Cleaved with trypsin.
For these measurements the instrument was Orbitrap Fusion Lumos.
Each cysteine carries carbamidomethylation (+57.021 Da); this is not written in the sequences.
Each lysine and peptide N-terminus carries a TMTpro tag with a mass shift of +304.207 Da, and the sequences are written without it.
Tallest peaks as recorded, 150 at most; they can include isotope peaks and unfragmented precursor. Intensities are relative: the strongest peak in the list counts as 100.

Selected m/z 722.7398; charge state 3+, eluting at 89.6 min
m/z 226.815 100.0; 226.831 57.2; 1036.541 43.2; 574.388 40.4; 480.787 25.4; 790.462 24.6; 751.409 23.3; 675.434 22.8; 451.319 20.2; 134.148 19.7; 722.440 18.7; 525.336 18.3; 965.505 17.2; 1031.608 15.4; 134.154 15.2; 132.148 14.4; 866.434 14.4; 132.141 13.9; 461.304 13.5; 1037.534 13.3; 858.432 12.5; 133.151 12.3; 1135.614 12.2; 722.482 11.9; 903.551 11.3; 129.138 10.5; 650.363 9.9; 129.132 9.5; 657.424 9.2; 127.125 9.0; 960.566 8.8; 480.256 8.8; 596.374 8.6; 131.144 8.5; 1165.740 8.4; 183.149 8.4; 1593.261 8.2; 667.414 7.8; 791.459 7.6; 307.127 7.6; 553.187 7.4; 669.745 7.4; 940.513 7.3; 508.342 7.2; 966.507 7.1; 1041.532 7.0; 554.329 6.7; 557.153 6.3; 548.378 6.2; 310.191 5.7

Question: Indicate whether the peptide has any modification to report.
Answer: Yes, modified as follows: deamidation on N5.

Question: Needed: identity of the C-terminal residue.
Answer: The residue is arginine (R).

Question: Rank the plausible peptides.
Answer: GVLTN[Deamidated]LGAVAVDTGIFTGR (prob. 0.99)

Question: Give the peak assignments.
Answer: 1036.541 = y10 | 574.388 = b3 | 790.462 = b5 | 751.409 = y7 | 675.434 = b4 | 134.148 = tag reporter | 965.505 = y9 | 1031.608 = b8 | 134.154 = tag reporter | 132.148 = tag reporter | 866.434 = y8 | 132.141 = tag reporter | 461.304 = b2 | 133.151 = tag reporter | 1135.614 = y11 | 903.551 = b6 | 129.138 = tag reporter | 650.363 = y6 | 129.132 = tag reporter | 657.424 = b4-18 | 127.125 = tag reporter | 960.566 = b7 | 480.256 = y4 | 131.144 = tag reporter | 791.459 = b5 iso1 | 966.507 = y9 iso1

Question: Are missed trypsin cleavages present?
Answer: Zero.

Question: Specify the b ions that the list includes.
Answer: b2, b3, b4, b5, b6, b7 and b8.